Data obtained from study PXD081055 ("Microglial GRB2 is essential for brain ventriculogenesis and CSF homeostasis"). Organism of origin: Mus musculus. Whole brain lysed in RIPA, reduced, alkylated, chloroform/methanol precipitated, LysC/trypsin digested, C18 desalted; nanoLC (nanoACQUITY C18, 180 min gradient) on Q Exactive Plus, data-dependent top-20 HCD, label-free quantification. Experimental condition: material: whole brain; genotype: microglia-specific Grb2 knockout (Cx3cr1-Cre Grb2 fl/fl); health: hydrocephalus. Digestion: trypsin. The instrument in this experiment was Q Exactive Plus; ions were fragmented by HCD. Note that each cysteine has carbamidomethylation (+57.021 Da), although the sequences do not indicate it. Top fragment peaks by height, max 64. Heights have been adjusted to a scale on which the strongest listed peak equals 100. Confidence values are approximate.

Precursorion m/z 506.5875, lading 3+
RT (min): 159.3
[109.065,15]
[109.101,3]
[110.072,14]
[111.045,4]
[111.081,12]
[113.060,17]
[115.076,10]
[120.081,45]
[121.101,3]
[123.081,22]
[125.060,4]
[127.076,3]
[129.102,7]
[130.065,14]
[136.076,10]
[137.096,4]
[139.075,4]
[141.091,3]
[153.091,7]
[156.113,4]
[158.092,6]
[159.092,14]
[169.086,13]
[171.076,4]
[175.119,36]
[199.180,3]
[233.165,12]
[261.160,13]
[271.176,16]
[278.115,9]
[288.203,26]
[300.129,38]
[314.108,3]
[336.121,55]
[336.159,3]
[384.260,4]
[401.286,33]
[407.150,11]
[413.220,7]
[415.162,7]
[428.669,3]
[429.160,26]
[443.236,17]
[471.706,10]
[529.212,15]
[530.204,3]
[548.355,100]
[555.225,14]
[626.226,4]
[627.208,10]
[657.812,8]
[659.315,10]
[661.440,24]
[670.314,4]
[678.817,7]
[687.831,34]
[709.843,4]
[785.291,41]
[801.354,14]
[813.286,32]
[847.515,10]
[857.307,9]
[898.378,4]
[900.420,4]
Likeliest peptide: VGYTPDWIFLLR with a calcium ion in place of two protons (+37.947 Da); the site is not settled (confidence 90%)
Annotated peaks:
175.119	y1
288.203	y2
401.286	y3
548.355	y4
661.440	y5
847.515	y6
709.843	y11++
857.307	b7
158.092	y1-NH3
271.176	y2-NH3
384.260	y3-NH3
129.102	a2
120.081	imm(F)
136.076	imm(Y)
159.092	imm(W)